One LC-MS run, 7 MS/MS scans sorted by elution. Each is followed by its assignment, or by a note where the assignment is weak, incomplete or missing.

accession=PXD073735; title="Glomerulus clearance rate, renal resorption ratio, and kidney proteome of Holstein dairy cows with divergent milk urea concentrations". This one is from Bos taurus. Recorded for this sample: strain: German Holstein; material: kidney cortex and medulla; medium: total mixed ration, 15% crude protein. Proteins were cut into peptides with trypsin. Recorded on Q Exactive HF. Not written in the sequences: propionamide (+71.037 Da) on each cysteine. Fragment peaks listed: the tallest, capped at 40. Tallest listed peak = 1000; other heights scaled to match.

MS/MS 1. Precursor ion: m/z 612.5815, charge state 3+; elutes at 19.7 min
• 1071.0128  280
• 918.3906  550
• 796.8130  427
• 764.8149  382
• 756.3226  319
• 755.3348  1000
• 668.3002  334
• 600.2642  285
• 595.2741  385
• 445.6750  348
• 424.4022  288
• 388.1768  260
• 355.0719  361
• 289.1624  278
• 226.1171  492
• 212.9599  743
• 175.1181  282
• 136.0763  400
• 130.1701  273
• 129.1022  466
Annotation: immonium Y at 136.0763 | y1 at 175.1181 | b2-H2O at 226.1171 | y2 at 289.1624 | y10^2 at 600.2642 | y5 at 668.3002 | y6 at 755.3348 | y13-CH4SO^2 at 764.8149 | y13^2 at 796.8130 | y7 at 918.3906
Candidates:
1. DKM[+15.9949]MN[+0.9840]GSHYSYSENR (0.85)

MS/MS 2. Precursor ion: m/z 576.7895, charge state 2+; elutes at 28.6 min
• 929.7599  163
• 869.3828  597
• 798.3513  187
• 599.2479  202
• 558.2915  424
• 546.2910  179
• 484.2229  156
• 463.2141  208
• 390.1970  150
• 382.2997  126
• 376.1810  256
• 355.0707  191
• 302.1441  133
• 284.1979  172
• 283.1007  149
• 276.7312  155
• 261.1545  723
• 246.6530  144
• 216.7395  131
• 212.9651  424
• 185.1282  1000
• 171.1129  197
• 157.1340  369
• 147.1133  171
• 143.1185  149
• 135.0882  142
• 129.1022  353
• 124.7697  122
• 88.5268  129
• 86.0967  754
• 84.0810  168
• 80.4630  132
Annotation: immonium K-NH3 at 84.0810 | immonium L/I at 86.0967 | y1-H2O at 129.1022 | int. AV-CO at 143.1185 | y1 at 147.1133 | a2 at 157.1340 | int. AV at 171.1129 | b2 at 185.1282 | b3 at 284.1979 | y3 at 484.2229 | y4 at 599.2479 | y6 at 798.3513 | y7 at 869.3828
Candidates:
1. IAVAAQN[+0.9840]CYK (0.98)

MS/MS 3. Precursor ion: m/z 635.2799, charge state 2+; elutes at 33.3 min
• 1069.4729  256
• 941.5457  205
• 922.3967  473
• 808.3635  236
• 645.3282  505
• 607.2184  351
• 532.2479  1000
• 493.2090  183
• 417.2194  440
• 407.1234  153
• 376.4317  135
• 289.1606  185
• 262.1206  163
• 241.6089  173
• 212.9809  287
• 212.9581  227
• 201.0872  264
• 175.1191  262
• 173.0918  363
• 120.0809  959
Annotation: immonium F at 120.0809 | a2 at 173.0918 | y1 at 175.1191 | b2 at 201.0872 | int. FN at 262.1206 | y2 at 289.1606 | y3 at 417.2194 | y4 at 532.2479 | b5-H2O at 607.2184 | y5 at 645.3282 | y6 at 808.3635 | y7 at 922.3967 | y8 at 1069.4729
Candidates:
1. EAFNM[+31.9898]IDQNR (0.90)

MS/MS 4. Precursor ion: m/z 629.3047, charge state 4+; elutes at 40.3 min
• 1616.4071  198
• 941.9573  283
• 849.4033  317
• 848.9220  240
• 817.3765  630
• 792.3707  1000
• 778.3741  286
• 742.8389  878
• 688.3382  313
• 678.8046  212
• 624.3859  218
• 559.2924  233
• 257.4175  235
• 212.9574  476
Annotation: y4 at 559.2924 | b13^2 at 678.8046 | y5 at 688.3382 | b14^2 at 742.8389 | b15^2 at 792.3707 | y6 at 817.3765 | b16^2 at 848.9220 | y15-H2O^2 at 941.9573
Candidates:
1. RPGGSSADEDLRDQVLEEQQQR selected as M+1 (0.90)

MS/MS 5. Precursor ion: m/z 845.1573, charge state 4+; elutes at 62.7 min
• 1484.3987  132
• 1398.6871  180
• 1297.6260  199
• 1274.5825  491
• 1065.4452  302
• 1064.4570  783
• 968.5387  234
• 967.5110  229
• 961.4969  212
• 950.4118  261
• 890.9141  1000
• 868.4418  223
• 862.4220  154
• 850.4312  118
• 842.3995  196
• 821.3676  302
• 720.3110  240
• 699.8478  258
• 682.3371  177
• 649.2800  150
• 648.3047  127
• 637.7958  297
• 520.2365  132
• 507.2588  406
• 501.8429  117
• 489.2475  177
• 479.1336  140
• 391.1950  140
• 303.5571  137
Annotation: y3 at 391.1950 | int. PPPSQ at 507.2588 | y4 at 520.2365 | y11^2 at 637.7958 | y5 at 649.2800 | b7 at 682.3371 | y6 at 720.3110 | y7 at 821.3676 | y15^2 at 842.3995 | b9-H2O at 850.4312 | b9 at 868.4418 | y16^2 at 890.9141 | y8 at 950.4118 | b10 at 967.5110 | y9 at 1064.4570 | y11 at 1274.5825 | b13 at 1297.6260 | b14 at 1398.6871
Candidates:
1. APPSSIESVVQSDTPTPPPSQPLNETAEEESR selected as M+1 (0.90)

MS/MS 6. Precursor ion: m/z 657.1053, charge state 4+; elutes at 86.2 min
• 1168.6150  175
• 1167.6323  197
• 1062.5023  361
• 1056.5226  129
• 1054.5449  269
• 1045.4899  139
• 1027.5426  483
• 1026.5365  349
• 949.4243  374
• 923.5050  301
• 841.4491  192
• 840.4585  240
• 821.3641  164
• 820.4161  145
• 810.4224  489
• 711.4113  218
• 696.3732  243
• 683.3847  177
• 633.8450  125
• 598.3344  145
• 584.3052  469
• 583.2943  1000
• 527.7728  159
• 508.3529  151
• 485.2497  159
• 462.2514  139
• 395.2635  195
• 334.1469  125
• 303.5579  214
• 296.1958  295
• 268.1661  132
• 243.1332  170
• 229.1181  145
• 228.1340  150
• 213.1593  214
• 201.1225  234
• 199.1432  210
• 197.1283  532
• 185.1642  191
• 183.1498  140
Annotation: int. VL-CO at 185.1642 | int. PV at 197.1283 | int. VV at 199.1432 | int. VL at 213.1593 | int. LN at 228.1340 | int. PVV at 296.1958 | int. PVVV at 395.2635 | y8^2 at 462.2514 | y9^2 at 527.7728 | y5 at 583.2943 | y11^2 at 633.8450 | y12^2 at 683.3847 | y6 at 696.3732 | y7 at 810.4224 | b7 at 821.3641 | y8 at 923.5050 | b8 at 949.4243 | b9-NH3 at 1045.4899 | y9 at 1054.5449 | b9 at 1062.5023 | y10 at 1167.6323
Candidates:
1. LKEDGDYQLPVVVLMLNLPHSSR selected as M+2 (0.99)

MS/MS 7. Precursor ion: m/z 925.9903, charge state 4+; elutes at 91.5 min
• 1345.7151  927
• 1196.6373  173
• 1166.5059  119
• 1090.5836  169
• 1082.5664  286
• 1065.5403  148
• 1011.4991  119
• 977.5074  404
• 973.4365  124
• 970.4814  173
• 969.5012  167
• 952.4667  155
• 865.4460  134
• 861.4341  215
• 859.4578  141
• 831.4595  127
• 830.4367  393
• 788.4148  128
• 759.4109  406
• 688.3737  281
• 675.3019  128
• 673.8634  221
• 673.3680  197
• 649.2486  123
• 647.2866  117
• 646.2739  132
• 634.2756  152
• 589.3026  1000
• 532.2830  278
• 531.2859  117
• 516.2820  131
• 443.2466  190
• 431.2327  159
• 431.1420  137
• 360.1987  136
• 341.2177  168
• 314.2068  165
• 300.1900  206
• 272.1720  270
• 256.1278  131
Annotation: int. PSA at 256.1278 | int. SLV at 300.1900 | b3 at 314.2068 | y3 at 360.1987 | int. EDAD at 431.1420 | y4 at 431.2327 | b4 at 443.2466 | int. PSALF at 516.2820 | y5 at 532.2830 | y6 at 589.3026 | y14^2 at 673.3680 | y14^2 iso1 at 673.8634 | y7 at 688.3737 | y8 at 759.4109 | y9 at 830.4367 | b10-H2O at 952.4667 | b10 at 970.4814 | y10 at 977.5074 | b11-H2O at 1065.5403 | y11 at 1090.5836 | b12 at 1196.6373 | y14 at 1345.7151
Candidates:
1. SLLELGGNN[+0.9840]AIIAFEDADLSLVVPSALFAAVGTAGQR (0.45)
2. SLLELGGN[+0.9840]NAIIAFEDADLSLVVPSALFAAVGTAGQR (0.30)
The fragments leave the site open.